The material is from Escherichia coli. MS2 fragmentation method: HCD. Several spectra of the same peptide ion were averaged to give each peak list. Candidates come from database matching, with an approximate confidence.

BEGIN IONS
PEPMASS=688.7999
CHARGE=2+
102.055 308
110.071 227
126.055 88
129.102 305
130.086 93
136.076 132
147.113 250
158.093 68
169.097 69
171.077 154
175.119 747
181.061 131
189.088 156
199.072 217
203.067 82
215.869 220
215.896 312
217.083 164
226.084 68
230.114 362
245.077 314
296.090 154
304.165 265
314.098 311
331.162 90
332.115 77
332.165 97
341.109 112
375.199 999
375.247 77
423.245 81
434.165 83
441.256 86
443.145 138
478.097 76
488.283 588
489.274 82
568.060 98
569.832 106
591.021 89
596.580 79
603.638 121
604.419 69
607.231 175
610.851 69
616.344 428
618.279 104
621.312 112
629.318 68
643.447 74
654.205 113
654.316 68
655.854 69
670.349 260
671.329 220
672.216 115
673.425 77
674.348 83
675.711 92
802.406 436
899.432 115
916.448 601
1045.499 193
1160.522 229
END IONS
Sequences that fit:
- ESDENDAQIAER (0.75)
- ESN[+0.9840]ENDAQIAER (0.10)
Peaks accounted for (top candidate): 102.055 a1, 158.093 y1-NH3, 175.119 y1, 189.088 a2, 199.072 b2-H2O, 203.067 internal-SD, 217.083 b2, 245.077 internal-DE, 304.165 y2, 314.098 b3-H2O, 332.115 b3, 375.199 y3, 443.145 b4-H2O, 488.283 y4, 616.344 y5, 670.349 y6-NH3, 672.216 b6-H2O, 802.406 y7, 899.432 y8-NH3, 916.448 y8, 1045.499 y9, 1160.522 y10